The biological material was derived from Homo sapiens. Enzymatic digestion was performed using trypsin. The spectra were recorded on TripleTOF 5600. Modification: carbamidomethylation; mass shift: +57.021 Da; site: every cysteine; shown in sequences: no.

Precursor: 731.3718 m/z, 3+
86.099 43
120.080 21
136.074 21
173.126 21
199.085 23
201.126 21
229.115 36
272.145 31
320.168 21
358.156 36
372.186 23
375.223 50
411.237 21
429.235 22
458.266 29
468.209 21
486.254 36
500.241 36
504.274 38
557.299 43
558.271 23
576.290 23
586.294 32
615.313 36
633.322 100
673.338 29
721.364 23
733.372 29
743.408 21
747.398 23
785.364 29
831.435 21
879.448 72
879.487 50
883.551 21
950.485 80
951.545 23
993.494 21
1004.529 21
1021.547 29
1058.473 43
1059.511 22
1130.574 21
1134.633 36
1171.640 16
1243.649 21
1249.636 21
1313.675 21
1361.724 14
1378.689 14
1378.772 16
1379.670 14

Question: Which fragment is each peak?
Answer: 375.223: y3 | 504.274: y4 | 879.448: y7 | 950.485: y8 | 1249.636: y11 | 1378.689: y12 | 500.241: b5 | 1058.473: b9 | 586.294: b10^2 | 486.254: y4-18 | 86.099: L/I immonium | 120.080: F immonium

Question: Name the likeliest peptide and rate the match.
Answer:
#1 SPSDLWKEDLAAFVEELDK | firm

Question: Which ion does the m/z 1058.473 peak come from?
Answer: At m/z 1058.473 the ion is b9, which denotes the first 9 residues (SPSDLWKED), charge 1+.